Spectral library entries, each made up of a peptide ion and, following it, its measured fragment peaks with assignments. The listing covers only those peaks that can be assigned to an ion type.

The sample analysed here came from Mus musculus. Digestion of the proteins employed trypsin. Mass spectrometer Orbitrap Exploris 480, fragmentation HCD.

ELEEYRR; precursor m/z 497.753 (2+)
(102.055,320) a1
(112.087,134) R-NH3 immonium
(136.076,212) Y immonium
(175.120,481) y1
(215.140,431) a2
(225.124,86) b2-H2O
(243.135,113) b2
(312.168,176) y4++
(314.195,51) y2-NH3
(354.170,56) b3-H2O
(376.688,82) y5++
(433.232,341) y6++
(477.258,144) y3-NH3
(488.748,999) parent-H2O++
(494.291,50) y3
(606.301,157) y4-NH3
(735.346,280) y5-NH3
(752.372,107) y5
(820.388,134) b6
Certainty: high

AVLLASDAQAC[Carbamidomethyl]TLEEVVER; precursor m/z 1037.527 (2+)
(171.113,489) b2
(175.120,367) y1
(284.197,999) b3
(397.285,318) b4
(403.230,326) y3
(760.387,275) y6
(1134.548,589) y9
(1187.560,352) y10-H2O
(1188.577,386) y10-NH3
(1205.592,774) y10
(1296.685,363) b13-H2O
(1333.643,425) y11
(1404.689,462) y12
(1519.715,276) y13
(1606.756,514) y14
(1677.803,401) y15
Certainty: high

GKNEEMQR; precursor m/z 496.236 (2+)
(101.071,70) Q immonium
(169.097,87) b2-NH3
(175.119,259) y1
(186.124,504) b2
(283.142,84) b3-NH3
(434.224,155) y3
(459.208,85) y7-NH3++
(487.723,155) parent-NH3++
(488.225,192) parent-NH3++ 13C
(563.263,224) y4
(692.303,434) y5
(789.323,99) y6-NH3
(806.350,999) y6
Certainty: high